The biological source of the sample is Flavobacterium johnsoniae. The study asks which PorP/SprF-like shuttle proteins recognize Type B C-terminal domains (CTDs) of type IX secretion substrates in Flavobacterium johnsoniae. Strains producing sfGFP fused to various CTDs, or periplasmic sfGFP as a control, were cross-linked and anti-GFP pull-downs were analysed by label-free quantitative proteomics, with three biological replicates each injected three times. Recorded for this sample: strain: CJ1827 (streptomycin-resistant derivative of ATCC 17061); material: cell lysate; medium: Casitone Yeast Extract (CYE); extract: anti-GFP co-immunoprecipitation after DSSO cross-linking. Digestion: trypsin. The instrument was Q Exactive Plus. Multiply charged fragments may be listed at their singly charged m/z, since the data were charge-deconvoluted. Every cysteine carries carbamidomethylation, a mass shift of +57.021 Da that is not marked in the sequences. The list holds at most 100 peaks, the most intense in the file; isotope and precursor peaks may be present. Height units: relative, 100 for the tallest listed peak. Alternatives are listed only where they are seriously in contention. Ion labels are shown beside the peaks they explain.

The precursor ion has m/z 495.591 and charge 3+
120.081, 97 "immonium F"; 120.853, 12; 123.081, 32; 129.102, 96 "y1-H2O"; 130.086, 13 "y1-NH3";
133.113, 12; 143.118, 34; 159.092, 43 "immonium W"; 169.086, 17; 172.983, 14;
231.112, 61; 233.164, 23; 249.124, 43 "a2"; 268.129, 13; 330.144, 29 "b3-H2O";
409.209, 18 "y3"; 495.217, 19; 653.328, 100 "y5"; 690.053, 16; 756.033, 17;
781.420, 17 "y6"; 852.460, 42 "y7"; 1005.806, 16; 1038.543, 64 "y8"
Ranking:
1) EFAVWAKPFFDK	fairly high
Share of listed intensity explained: 66%
Backbone bonds with an ion: 5 of 11
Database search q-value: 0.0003
Source protein: SnoaL-like domain-containing protein (SAMN05444388_101607, A0A1M5GX70)
Position in protein: 66-77
Stretches of unproven order: E1-V4, P8-F9, F10-K12